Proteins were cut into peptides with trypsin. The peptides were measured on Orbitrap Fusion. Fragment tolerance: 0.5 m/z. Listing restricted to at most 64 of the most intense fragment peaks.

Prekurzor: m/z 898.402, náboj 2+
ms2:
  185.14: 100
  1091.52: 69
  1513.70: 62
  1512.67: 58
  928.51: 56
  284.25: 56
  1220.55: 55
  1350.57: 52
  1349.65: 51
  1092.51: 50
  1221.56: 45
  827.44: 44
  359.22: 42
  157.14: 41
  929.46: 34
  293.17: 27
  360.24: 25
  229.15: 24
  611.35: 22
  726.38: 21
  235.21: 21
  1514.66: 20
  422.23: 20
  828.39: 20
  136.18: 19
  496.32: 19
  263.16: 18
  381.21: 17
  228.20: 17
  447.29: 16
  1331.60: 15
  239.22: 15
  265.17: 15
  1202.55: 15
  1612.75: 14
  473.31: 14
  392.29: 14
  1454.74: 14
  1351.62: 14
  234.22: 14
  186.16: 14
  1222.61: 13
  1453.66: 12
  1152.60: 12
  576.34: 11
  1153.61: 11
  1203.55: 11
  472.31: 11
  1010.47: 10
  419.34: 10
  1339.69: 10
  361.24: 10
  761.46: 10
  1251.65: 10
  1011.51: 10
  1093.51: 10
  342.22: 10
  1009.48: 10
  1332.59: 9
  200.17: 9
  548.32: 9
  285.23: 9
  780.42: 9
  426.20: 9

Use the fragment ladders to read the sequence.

The precursor ion at m/z 898.402 carries charge 2+, so its neutral mass is 1794.789 Da.

y series read C-terminus first; origin at water plus a proton (19.018):
y2 234.22: +215.20 = perhaps K/Q + S, or N + T (order unknown)
y3 381.21: +146.99 = F
y4 496.32: +115.11 = D
y5 611.35: +115.03 = D
y6 726.38: +115.03 = D
y7 827.44: +101.06 = T
y8 928.51: +101.07 = T
y9 1091.52: +163.01 = Y
y10 1220.55: +129.03 = E
y11 1349.65: +129.10 = E
y12 1512.67: +163.02 = Y
From the final y ion to the full peptide (MH+): 283.13 = perhaps P + W (order unknown)

The b ladder begins at 1.007 (a proton) and is read from the N-terminus:
b2 185.14: +184.13 = perhaps A + L/I, or P + S (order unknown)
b3 284.25: +99.11 = V
b4 447.29: +163.04 = Y
b5 576.34: +129.05 = E

These singly charged ions give only part of the sequence: <184.13>VYEEYTTDDDF<215.20>.

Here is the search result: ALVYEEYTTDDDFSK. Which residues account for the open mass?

AL accounts for the 184.13 gap (calc. 184.121).
SK accounts for the 215.20 gap (calc. 215.127).
Calculated mass 1794.784 Da; observed 1794.789 Da.

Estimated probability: 99%
Explained peaks: 136.18 [imm(Y)] | 157.14 [a2] | 185.14 [b2] | 234.22 [y2] | 284.25 [b3] | 381.21 [y3] | 419.34 [a4] | 447.29 [b4] | 496.32 [y4] | 548.32 [a5] | 576.34 [b5] | 611.35 [y5] | 726.38 [y6] | 827.44 [y7] | 828.39 [y7 13C] | 928.51 [y8] | 929.46 [y8 13C] | 1091.52 [y9] | 1092.51 [y9 13C] | 1202.55 [y10-H2O] | 1220.55 [y10] | 1221.56 [y10 13C] | 1331.60 [y11-H2O] | 1349.65 [y11] | 1350.57 [y11 13C] | 1512.67 [y12] | 1513.70 [y12 13C]